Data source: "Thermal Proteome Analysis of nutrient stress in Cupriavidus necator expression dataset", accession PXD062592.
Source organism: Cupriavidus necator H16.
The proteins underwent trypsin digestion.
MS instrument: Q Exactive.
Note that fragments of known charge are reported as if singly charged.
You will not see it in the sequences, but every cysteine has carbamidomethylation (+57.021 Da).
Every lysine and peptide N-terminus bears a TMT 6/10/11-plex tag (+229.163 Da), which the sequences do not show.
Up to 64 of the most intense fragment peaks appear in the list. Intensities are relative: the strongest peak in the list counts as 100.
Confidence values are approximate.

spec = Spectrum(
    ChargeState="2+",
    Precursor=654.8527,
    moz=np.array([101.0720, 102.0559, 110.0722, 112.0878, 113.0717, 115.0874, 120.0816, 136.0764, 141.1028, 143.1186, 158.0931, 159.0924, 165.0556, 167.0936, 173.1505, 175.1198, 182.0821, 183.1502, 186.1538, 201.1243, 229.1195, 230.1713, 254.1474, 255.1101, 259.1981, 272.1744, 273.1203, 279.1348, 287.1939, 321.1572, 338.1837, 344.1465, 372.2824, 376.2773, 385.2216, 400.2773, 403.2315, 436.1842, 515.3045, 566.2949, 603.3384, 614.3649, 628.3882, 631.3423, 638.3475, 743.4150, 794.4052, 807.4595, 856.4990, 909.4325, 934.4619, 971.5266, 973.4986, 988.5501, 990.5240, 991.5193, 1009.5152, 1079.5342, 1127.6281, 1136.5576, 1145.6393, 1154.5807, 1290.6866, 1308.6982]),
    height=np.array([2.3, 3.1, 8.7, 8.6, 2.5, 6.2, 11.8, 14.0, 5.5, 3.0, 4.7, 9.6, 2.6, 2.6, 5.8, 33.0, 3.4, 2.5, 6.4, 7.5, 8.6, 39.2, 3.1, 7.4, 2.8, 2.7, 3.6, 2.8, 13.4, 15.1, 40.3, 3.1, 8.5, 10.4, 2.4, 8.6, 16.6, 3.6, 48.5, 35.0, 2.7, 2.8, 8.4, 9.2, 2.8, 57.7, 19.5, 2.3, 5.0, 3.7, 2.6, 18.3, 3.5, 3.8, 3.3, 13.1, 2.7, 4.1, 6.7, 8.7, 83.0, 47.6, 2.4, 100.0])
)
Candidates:
  GIDIDLDRY (0.99)
Modifications: only the fixed ones
Calculated mass: 1307.6924 Da
Error: -1.2 ppm
Matched intensity: 56%
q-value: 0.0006
Protein: DNA-directed RNA polymerase subunit beta (rpoB, Q0K606)
Protein positions: 1360-1368
Protein's organism: Cupriavidus necator
What each peak is: 112.0878 [R-NH3 immonium] | 136.0764 [Y immonium] | 182.0821 [y1] | 230.1713 [whole tag] | 259.1981 [a1] | 287.1939 [b1] | 321.1572 [y2-NH3] | 338.1837 [y2] | 344.1465 [internal DID] | 372.2824 [a2] | 385.2216 [internal LDR] | 400.2773 [b2] | 436.1842 [y3-NH3] | 515.3045 [b3] | 566.2949 [y4] | 628.3882 [b4] | 743.4150 [b5] | 794.4052 [y6] | 856.4990 [b6] | 909.4325 [y7] | 971.5266 [b7] | 1127.6281 [b8] | 1308.6982 [parent]